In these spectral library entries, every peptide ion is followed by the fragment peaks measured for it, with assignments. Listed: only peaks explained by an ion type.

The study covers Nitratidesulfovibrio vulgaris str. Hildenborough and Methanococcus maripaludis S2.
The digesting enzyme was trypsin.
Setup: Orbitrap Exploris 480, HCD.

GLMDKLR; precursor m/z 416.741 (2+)
104.053,"27" = imm M
143.118,"73" = a2
171.113,"18" = b2
175.120,"12" = y1
247.076,"3" = MD internal
266.168,"2" = y4 2+
288.204,"6" = y2
331.688,"30" = y5 2+
388.230,"13" = y6 2+
488.259,"2" = LMDK internal
514.302,"4" = y4-NH3
531.327,"57" = y4
644.362,"1" = y5-H2O
645.342,"5" = y5-NH3
662.368,"100" = y5
Estimated confidence: 98%

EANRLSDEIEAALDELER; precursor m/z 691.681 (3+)
102.055,"32" = a1
173.093,"6" = a2
175.120,"16" = y1
201.088,"7" = b2
243.135,"10" = EI internal
245.078,"7" = DE internal
304.163,"6" = y2
417.249,"11" = y3
458.213,"18" = b8 2+
514.757,"12" = b9 2+
546.290,"28" = y4
566.305,"9" = b5-H2O
579.278,"20" = b10 2+
614.796,"8" = b11 2+
661.317,"83" = y5
768.368,"12" = b7-H2O
774.402,"69" = y6
786.377,"23" = b7
845.441,"59" = y7
897.412,"21" = b8-H2O
915.421,"100" = b8
1010.498,"7" = b9-H2O
1027.511,"9" = y9-H2O
1028.506,"38" = b9
1045.520,"41" = y9
1157.544,"17" = b10
1228.590,"6" = b11
1299.631,"9" = b12
Estimated confidence: 99%

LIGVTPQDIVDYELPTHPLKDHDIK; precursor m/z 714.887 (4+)
129.102,"76" = y1-H2O
136.076,"48" = imm Y
147.113,"19" = y1
173.129,"18" = VT-CO internal
199.181,"100" = a2
201.124,"27" = VT internal
227.176,"58" = b2
260.198,"28" = y2
341.146,"24" = PQD internal
442.194,"21" = TPQD internal
512.283,"20" = y4
650.856,"47" = y11 2+
706.350,"23" = PLKDHD internal
707.396,"33" = y12 2+
771.920,"19" = y13 2+
791.742,"23" = y20 3+
824.454,"48" = b8
853.453,"35" = y14 2+
910.967,"63" = y15 2+
937.531,"38" = b9
960.500,"42" = y16 2+
965.540,"52" = y8
1036.599,"19" = b10
1300.697,"21" = y11
Estimated confidence: 99%

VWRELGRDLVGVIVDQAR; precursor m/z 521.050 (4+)
175.121,"8" = y1
185.166,"6" = LV-CO internal
213.161,"3" = LV internal
246.158,"4" = y2
294.660,"4" = y5 2+
357.190,"4" = y3-NH3
374.217,"26" = y3
489.244,"64" = y4
506.772,"11" = b8 2+
563.315,"7" = b9 2+
588.312,"67" = y5
612.848,"5" = b10 2+
641.359,"91" = b11 2+
661.376,"6" = y17 3+
690.894,"100" = b12 2+
701.398,"14" = y6
747.437,"36" = b13 2+
Estimated confidence: 99%